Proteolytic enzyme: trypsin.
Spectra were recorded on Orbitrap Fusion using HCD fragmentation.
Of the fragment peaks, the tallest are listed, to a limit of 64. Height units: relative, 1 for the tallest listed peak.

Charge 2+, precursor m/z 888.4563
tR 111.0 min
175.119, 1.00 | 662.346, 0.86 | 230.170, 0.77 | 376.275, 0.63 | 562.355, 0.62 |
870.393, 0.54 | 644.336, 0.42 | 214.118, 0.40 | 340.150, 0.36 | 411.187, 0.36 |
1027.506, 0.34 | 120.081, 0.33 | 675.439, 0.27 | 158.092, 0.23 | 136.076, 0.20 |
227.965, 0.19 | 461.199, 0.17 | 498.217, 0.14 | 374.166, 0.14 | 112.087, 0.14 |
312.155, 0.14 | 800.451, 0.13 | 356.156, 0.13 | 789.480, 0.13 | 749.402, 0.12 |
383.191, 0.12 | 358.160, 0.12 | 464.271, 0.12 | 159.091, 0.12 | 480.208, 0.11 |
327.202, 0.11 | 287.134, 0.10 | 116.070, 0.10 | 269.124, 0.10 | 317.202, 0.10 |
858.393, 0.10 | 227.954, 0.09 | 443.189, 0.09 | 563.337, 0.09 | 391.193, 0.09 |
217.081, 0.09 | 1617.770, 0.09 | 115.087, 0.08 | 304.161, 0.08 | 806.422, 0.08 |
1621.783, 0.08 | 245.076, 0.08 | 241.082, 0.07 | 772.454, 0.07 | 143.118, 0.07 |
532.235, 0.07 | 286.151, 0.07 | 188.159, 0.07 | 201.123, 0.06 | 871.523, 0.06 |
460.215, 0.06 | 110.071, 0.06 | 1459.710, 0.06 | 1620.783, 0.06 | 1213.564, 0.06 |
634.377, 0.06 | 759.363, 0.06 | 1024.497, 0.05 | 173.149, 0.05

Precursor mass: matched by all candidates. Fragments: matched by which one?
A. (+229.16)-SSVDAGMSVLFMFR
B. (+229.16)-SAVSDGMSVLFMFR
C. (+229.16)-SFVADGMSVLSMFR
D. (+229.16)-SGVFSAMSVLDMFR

Answer: C ((+229.16)-SFVADGMSVLSMFR).

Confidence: 0.99
Ions assigned: 112.087 (imm(R-17)), 120.081 (imm(F)), 158.092 (y1-17), 175.119 (y1), 230.170 (cleaved tag), 317.202 (b1), 464.271 (b2), 563.337 (b3), 634.377 (b4), 749.402 (b5), 806.422 (b6), 1024.497 (b8), 1027.506 (y9), 1213.564 (y11), 1459.710 (y13)